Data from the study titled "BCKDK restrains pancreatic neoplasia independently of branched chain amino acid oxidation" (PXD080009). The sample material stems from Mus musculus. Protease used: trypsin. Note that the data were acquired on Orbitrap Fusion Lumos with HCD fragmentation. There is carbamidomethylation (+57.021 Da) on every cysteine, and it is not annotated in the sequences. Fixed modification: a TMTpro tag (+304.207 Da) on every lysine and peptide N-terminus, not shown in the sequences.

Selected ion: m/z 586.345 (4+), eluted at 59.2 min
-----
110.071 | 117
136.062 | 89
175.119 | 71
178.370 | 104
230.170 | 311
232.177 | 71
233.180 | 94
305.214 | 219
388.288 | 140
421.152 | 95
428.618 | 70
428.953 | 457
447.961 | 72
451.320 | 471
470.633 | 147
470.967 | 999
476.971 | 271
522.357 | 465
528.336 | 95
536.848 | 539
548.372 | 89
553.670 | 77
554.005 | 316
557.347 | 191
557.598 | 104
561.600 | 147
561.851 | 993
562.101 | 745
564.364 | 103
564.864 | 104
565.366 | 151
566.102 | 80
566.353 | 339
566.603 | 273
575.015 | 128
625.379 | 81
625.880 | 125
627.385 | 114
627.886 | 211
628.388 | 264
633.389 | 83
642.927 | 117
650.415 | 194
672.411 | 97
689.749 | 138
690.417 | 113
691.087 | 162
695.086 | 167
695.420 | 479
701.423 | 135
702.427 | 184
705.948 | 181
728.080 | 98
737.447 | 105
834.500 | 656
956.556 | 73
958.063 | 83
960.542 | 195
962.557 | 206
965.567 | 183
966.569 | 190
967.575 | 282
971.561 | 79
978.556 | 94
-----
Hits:
  KKDGS[+79.9663]PSQAK, probability 0.99
PTMs: phosphorylation on S5 | Molecular formula: C75[13C]28H177N18[15N]8O31P | Calculated mass: 2341.3513 Da | Backbone bonds with an ion: 7 of 9 | Protein: Ribosome-binding protein 1 (Rrbp1, Q99PL5) | Location: 782-791 | Species: Mus musculus | Observed mass: 2341.351 Da | Residues whose order the peaks leave open: K1-D3
Identified fragments:
| m/z | ion |
|---|---|
| 451.320 | y1 |
| 522.357 | y2 |
| 650.415 | y3 |
| 737.447 | y4 |
| 834.500 | y5 |
| 642.927 | b3++ |
| 428.953 | b3+++ |
| 447.961 | b4+++ |
| 633.389 | y3-NH3 |
| 960.542 | y7-H3PO4 |
| 705.948 | b5-H3PO4++ |
| 561.851 | precursor-H3PO4++++ |
| 305.214 | tag ion |
| 562.101 | precursor-H3PO4++++ M+1 |